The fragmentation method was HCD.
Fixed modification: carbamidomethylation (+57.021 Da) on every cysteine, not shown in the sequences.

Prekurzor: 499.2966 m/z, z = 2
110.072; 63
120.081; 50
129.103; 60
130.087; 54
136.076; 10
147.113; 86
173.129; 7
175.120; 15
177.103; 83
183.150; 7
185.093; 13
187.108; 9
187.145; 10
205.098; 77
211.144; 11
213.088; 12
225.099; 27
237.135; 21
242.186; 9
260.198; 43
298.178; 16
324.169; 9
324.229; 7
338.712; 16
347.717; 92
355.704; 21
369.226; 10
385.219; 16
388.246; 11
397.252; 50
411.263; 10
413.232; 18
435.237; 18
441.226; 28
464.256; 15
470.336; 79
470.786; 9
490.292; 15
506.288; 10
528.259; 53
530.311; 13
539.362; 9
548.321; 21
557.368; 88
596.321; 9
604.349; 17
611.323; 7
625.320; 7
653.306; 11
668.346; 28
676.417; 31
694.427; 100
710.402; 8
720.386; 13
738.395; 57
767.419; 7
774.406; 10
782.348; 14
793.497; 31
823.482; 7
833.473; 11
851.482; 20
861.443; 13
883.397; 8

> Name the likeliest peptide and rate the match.
1. GFVHSPLLK, probability 0.99

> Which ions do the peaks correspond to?
- 147.11: y1
- 260.20: y2
- 470.34: y4
- 557.37: y5
- 694.43: y6
- 347.72: y6++
- 793.50: y7
- 397.25: y7++
- 470.79: y8++
- 205.10: b2
- 441.23: b4
- 528.26: b5
- 738.40: b7
- 851.48: b8
- 129.10: y1-H2O
- 130.09: y1-NH3
- 242.19: y2-H2O
- 539.36: y5-H2O
- 676.42: y6-H2O
- 338.71: y6-H2O++
- 388.25: y7-H2O++
- 720.39: b7-H2O
- 833.47: b8-H2O
- 177.10: a2
- 413.23: a4
- 710.40: a7
- 823.48: a8
- 490.29: precursor-H2O++
- 183.15: int PL-CO
- 185.09: int SP
- 211.14: int PL
- 225.10: int HS
- 237.14: int VH
- 298.18: int SPL
- 324.17: int VHS
- 324.23: int PLL
- 411.26: int SPLL
- 435.24: int HSPL
- 110.07: imm. H
- 120.08: imm. F

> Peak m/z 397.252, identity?
The peak at m/z 397.252 is the ion y7++, which here means the last 7 residues (VHSPLLK), charge 2+.

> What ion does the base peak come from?
The ion y6 gives the peak at m/z 694.427; it corresponds to the last 6 residues (HSPLLK), charge 1+.

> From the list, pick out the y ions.
y1, y2, y4, y5, y6, y7 and y8.

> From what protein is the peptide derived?
Arylsulfatase I (ARSI, Q5FYB1), residues 327 to 335; the same sequence is also encoded elsewhere (other genes: 1).